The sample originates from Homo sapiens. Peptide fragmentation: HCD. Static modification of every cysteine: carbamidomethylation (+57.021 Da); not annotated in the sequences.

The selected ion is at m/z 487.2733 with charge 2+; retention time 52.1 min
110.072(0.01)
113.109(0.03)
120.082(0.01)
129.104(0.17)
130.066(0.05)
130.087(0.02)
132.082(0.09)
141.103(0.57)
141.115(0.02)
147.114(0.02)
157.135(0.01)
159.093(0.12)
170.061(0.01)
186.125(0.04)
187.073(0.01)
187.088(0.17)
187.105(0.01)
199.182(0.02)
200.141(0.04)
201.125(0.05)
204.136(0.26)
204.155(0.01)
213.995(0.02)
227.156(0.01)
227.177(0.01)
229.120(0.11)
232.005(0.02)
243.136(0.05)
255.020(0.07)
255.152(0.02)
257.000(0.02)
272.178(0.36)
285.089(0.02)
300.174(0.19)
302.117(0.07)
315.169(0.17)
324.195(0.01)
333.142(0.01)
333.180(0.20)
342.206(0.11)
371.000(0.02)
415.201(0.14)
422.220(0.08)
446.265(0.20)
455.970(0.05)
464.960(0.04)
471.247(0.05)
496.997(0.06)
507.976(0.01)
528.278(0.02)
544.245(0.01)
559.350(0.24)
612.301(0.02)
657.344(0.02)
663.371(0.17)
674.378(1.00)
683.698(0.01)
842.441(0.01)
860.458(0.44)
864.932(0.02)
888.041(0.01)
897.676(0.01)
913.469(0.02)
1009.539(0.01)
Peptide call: LWDLLEGK, 0.99
PTMs: none | Chemical formula: C46H72N10O13 | Bond coverage: 7 of 7 | Source protein: Caprin-1 (CAPRIN1, Q14444) | Species: Homo sapiens | Neutral mass: 972.532 Da
Peak annotations: 674.378 (y(6)); 860.458 (y(7)); 272.178 (a(2)); 204.136 (y(2)); 559.350 (y(5)); 446.265 (y(4)); 333.180 (y(3)); 300.174 (b(2)); 315.169 (y(3)-H2O); 129.104 (y(1)-H2O); 415.201 (b(3)); 159.093 (imm(W)); 229.120 (int DL); 342.206 (int DLL); 422.220 (y(7)-NH3 2+); 302.117 (int WD); 243.136 (int LE); 201.125 (int DL-CO); 471.247 (int DLLE); 186.125 (y(2)-H2O); 147.114 (y(1)); 199.182 (int LL-CO); 130.087 (y(1)-NH3); 227.177 (int LL); 842.441 (y(7)-H2O); 187.073 (int EG)